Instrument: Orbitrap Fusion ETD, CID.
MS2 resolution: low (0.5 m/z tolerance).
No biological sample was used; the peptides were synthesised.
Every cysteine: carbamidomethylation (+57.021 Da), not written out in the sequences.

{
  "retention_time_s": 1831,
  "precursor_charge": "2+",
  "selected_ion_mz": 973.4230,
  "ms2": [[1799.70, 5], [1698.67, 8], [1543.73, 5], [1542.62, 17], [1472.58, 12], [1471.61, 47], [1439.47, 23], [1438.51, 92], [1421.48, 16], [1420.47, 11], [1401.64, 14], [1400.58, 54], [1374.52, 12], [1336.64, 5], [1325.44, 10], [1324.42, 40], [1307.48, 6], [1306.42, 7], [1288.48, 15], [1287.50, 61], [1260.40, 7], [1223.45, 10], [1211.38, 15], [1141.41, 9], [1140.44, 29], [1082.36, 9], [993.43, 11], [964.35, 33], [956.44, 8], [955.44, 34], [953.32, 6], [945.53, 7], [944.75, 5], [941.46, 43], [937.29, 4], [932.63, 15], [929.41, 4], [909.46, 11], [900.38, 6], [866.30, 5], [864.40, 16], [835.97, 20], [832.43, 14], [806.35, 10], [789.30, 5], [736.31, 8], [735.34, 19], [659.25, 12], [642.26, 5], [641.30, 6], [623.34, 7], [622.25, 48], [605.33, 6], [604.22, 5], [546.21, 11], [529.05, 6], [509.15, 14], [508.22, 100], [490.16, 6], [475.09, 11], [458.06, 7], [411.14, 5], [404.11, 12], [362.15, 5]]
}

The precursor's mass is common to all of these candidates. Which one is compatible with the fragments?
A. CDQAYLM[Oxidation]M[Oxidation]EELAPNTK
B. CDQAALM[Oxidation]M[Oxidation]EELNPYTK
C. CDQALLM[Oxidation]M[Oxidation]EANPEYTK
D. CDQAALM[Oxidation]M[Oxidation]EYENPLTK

Option B. Matching the b and y ions to the spectrum gives 9 for A, 24 for B, 10 for C and 20 for D.

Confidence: very strong, 99%
Peak identities: b3 (404.11); y3 (411.14); b4-NH3 (458.06); b4 (475.09); y4-H2O (490.16); y4 (508.22); y4 M+1 (509.15); b5-NH3 (529.05); b5 (546.21); y5-H2O (604.22); y5-NH3 (605.33); y5 (622.25); y5 M+1 (623.34); b6-H2O (641.30); b6 (659.25); y6 (735.34); b7-NH3 (789.30); b7 (806.35); y14++ (835.97); y7 (864.40); b8 (953.32); precursor-H2O++ (964.35); y8 (993.43); b9 (1082.36); y9 (1140.44); y9 M+1 (1141.41); b10 (1211.38); y10 (1287.50); y10 M+1 (1288.48); b11-H2O (1306.42); b11 (1324.42); b11 M+1 (1325.44); y11 (1400.58); y11 M+1 (1401.64); b12-H2O (1420.47); b12-NH3 (1421.48); b12 (1438.51); b12 M+1 (1439.47); y12 (1471.61); y12 M+1 (1472.58); y13 (1542.62); y13 M+1 (1543.73); b14 (1698.67); b15 (1799.70)